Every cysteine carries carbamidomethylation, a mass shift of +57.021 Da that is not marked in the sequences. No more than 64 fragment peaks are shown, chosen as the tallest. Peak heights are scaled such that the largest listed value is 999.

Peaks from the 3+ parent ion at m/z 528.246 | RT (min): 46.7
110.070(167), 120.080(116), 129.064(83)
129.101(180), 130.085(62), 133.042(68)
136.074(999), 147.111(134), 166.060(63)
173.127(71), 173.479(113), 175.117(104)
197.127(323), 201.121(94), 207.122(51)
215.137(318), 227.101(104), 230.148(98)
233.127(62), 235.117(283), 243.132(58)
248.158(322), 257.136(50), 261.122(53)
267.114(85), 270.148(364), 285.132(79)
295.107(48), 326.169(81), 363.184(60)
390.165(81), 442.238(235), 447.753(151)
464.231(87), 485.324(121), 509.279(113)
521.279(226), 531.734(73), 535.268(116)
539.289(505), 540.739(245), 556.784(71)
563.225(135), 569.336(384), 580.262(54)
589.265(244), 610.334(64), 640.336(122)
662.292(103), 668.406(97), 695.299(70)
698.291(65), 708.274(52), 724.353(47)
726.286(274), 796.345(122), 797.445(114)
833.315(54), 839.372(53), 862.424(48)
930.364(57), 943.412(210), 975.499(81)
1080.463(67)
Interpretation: EIYPHFTCATDTK
Certainty: 99%
Chemical formula: C70H103N17O23S; Matched intensity: 49%; Bonds covered: 11 of 12
Fragment ions: imm. Y (136.074); y2 (248.158); a2 (215.137); int(PH) (235.117); y9^2 (540.739); y10^2 (589.265); y8 (943.412); y1-H2O (129.101); imm. H (110.070); y1 (147.111); y7 (796.345); y5 (535.268); imm. F (120.080); y2-H2O (230.148); y4 (464.231); y7-NH3^2 (390.165); int(HF) (285.132); y9-H2O^2 (531.734); y6 (695.299); imm. C(cam) (133.042); y9 (1080.463); y1-NH3 (130.085); int(YP-CO) (233.127); y3 (363.184); b2 (243.132); y10-H2O^2 (580.262); int(YP) (261.122); int(PH-CO) (207.122); int(HF-CO) (257.136)

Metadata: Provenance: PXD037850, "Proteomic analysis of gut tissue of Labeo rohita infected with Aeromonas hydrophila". Sample organism: Labeo rohita. The sample: material: intestine tissue; treatment: vehicle (PBS injection); time: 48 hours post infection. The protease used was trypsin. Fragmentation: HCD; instrument: Orbitrap Fusion.